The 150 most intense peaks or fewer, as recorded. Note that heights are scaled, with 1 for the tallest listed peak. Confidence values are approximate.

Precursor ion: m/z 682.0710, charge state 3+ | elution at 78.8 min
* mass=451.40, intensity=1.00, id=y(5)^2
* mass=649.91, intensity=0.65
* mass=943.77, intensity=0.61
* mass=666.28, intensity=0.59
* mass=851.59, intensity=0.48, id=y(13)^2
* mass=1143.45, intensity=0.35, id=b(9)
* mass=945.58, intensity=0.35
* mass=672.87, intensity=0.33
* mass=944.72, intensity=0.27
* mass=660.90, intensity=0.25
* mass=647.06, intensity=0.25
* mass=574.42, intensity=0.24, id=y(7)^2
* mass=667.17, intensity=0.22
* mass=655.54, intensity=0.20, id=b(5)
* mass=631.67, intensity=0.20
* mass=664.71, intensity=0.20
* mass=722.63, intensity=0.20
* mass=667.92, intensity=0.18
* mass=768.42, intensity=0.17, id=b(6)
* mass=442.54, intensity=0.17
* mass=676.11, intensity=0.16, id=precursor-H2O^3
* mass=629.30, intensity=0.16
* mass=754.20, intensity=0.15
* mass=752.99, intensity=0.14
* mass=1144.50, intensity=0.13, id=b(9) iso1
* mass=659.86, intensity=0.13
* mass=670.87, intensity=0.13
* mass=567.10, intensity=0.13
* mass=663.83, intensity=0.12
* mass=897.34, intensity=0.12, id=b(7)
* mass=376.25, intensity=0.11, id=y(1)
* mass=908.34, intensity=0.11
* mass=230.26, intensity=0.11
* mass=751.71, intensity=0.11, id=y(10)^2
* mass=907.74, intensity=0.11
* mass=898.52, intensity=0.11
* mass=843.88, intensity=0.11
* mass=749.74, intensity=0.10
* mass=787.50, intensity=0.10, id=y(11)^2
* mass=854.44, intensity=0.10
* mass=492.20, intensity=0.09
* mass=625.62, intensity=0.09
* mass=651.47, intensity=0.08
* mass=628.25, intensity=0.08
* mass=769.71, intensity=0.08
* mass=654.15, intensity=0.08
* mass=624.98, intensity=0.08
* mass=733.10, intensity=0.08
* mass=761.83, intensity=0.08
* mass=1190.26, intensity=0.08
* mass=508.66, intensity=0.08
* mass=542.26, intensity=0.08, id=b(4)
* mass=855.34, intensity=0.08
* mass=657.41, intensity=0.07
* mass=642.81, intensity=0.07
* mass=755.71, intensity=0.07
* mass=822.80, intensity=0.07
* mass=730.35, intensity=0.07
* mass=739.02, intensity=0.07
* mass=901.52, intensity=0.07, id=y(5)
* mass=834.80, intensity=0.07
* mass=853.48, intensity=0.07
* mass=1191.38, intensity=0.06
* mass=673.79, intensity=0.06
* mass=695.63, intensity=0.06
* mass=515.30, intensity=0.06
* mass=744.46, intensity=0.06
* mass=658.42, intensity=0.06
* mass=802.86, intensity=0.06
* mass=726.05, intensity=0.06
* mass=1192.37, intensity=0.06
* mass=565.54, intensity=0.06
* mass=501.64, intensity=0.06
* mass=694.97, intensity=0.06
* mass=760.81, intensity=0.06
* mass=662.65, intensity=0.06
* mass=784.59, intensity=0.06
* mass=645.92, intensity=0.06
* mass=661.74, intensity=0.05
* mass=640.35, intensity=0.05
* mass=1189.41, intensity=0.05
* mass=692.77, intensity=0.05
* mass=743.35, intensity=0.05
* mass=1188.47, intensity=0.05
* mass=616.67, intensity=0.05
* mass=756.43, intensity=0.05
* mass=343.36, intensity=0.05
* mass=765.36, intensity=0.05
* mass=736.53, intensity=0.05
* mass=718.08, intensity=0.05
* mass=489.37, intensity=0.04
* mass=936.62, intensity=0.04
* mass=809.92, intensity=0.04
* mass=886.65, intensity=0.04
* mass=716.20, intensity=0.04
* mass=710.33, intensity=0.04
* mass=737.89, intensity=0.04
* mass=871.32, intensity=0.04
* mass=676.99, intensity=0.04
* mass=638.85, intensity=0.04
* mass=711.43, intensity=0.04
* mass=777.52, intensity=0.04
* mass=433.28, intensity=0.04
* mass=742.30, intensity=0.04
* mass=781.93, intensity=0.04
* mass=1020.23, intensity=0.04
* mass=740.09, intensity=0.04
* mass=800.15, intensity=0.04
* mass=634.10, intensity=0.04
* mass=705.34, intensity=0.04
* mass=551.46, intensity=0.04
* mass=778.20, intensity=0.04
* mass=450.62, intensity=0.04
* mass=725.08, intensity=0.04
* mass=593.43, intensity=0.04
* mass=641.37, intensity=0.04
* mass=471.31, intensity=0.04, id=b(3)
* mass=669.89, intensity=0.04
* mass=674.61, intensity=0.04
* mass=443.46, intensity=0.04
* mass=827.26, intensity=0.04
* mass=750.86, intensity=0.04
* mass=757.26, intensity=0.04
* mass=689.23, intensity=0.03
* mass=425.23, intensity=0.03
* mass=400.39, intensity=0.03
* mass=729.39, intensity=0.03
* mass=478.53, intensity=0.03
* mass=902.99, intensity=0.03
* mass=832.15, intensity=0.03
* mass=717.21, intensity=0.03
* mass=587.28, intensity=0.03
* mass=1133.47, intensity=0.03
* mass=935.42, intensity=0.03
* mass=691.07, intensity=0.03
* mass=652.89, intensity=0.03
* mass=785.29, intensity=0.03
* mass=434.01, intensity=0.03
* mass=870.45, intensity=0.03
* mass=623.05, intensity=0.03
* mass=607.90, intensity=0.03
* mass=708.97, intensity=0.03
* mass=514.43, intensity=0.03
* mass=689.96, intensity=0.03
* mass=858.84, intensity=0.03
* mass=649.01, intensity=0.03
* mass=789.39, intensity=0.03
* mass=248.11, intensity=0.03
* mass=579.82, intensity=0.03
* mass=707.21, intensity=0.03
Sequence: [TMT6plex]-LGAALIEMDQQLRK[TMT6plex]
Match confidence: 0.99
PTMs: a TMT 6/10/11-plex tag on the N-terminus and a TMT 6/10/11-plex tag on K14
Precursor mass error: -0.2 ppm
Explained intensity: 23%
Protein: Diacylglycerol kinase delta (Dgkd, E9PUQ8)
Residues: 1074-1087
Organism: Mus musculus
Neutral mass: 2043.191 Da
Order not fixed by the main ion series: G2-A3, M8-D9, Q10-R13

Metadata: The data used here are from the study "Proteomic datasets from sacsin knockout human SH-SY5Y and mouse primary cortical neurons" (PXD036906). The sample derives from Mus musculus. The proteins had been digested by trypsin. For these spectra the fragmentation method was CID. Fragment masses are of low resolution, good to about 0.5 m/z.